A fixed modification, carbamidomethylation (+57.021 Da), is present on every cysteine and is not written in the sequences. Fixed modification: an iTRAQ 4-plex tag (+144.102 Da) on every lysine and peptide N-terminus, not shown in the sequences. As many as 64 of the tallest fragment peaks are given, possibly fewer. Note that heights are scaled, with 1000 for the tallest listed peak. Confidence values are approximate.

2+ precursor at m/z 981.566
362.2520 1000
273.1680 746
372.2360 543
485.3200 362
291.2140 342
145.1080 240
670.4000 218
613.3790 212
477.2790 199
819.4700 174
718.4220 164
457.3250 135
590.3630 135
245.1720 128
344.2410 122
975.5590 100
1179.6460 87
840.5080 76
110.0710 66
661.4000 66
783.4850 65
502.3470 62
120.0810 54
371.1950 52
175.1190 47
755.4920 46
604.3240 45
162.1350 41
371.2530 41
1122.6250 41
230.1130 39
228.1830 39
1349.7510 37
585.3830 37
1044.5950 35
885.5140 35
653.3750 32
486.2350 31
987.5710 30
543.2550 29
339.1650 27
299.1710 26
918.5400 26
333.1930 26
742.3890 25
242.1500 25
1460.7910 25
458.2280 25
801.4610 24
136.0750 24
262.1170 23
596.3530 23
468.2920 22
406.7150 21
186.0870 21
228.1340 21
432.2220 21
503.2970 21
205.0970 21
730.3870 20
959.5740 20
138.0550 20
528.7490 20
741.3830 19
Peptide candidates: {"QVLQGLGFGVTGALDAK": "99%"}
Modifications: only the fixed ones
Chemical formula: C83[13C]6H148N22[15N]2O25
Calculated mass: 1961.1189 Da
Explained intensity: 89%
Bonds covered: 16 of 16
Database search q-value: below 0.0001
Protein match: Serine (or cysteine) peptidase inhibitor, clade A (alpha-1 antiproteinase, antitrypsin), member 16 (Serpina16, D3Z660)
Species: Mus musculus
Measured neutral mass: 1961.117 Da
Fragment assignments:
362.2520 y2
273.1680 b1
372.2360 b2
485.3200 b3
291.2140 y1
145.1080 cleaved tag
670.4000 b5
613.3790 b4
477.2790 y3
819.4700 y7
718.4220 y6
457.3250 a3
590.3630 y4
245.1720 a1
344.2410 a2
975.5590 y9
1179.6460 y11
840.5080 b7
661.4000 y5
783.4850 b6
120.0810 imm(F)
371.1950 int ALDA
755.4920 a6
1122.6250 y10
230.1130 int TGA
1349.7510 y13
585.3830 a4
1044.5950 b9
653.3750 b5-17
987.5710 b8
299.1710 int LQG
918.5400 y8
242.1500 int LQ
1460.7910 y14-17
801.4610 y7-18
262.1170 int GFG
596.3530 b4-17
468.2920 b3-17
186.0870 int QG
228.1340 int GLG
205.0970 int GF
959.5740 a8

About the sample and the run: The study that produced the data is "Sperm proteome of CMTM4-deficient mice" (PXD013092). Sample organism: Mus musculus. Conditions of this sample: material: sperm; itraq mix: Cmtm4 knockout and wild type. The digesting enzyme was trypsin. The measurements were made on Q Exactive.